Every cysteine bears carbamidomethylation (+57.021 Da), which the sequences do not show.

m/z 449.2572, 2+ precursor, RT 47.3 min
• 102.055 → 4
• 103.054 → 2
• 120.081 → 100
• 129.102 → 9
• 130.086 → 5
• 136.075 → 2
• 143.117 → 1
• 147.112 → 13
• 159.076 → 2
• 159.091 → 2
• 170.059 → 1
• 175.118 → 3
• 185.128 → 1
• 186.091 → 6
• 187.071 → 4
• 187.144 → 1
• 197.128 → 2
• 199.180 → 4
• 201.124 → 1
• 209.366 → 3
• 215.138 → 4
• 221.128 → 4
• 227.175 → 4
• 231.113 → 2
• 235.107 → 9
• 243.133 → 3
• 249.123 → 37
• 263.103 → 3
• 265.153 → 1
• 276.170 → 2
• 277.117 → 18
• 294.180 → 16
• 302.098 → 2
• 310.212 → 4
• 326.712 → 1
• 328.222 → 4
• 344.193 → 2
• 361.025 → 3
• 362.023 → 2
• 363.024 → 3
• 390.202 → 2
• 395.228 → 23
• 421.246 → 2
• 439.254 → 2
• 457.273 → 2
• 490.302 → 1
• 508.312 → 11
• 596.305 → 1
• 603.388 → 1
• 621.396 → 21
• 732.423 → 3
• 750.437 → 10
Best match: FEIKITF (strong, 90%)
Intensity explained: 59% | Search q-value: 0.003 | From protein: Basement membrane-specific heparan sulfate proteoglycan core protein (HSPG2, P98160) | Organism: Homo sapiens | Peptide ends: one end was not made by the enzyme | Order not fixed by the main ion series: K4-T6
Assigned peaks:
• 102.055 → 4 Imm-E
• 103.054 → 2 none
• 120.081 → 100 Imm-F
• 129.102 → 9 none
• 130.086 → 5 none
• 136.075 → 2 none
• 143.117 → 1 none
• 147.112 → 13 none
• 159.076 → 2 none
• 159.091 → 2 none
• 170.059 → 1 none
• 175.118 → 3 none
• 185.128 → 1 none
• 186.091 → 6 none
• 187.071 → 4 none
• 187.144 → 1 internal IT-CO
• 197.128 → 2 internal IT-H2O
• 199.180 → 4 none
• 201.124 → 1 none
• 209.366 → 3 none
• 215.138 → 4 internal IT
• 221.128 → 4 none
• 227.175 → 4 none
• 231.113 → 2 none
• 235.107 → 9 none
• 243.133 → 3 internal EI
• 249.123 → 37 a2
• 263.103 → 3 none
• 265.153 → 1 none
• 276.170 → 2 none
• 277.117 → 18 b2
• 294.180 → 16 none
• 302.098 → 2 none
• 310.212 → 4 none
• 326.712 → 1 none
• 328.222 → 4 none
• 344.193 → 2 none
• 361.025 → 3 none
• 362.023 → 2 none
• 363.024 → 3 none
• 390.202 → 2 b3
• 395.228 → 23 none
• 421.246 → 2 none
• 439.254 → 2 none
• 457.273 → 2 none
• 490.302 → 1 y4-H2O
• 508.312 → 11 y4
• 596.305 → 1 none
• 603.388 → 1 y5-H2O
• 621.396 → 21 y5
• 732.423 → 3 b6
• 750.437 → 10 y6

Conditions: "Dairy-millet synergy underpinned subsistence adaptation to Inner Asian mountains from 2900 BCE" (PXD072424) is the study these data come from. Sampled organism(s): Homo sapiens. Recorded for this sample: material: dental calculus; extract: EDTA demineralization, FASP tryptic digest. Enzymatic digestion was performed using trypsin. The instrument was Q Exactive HF.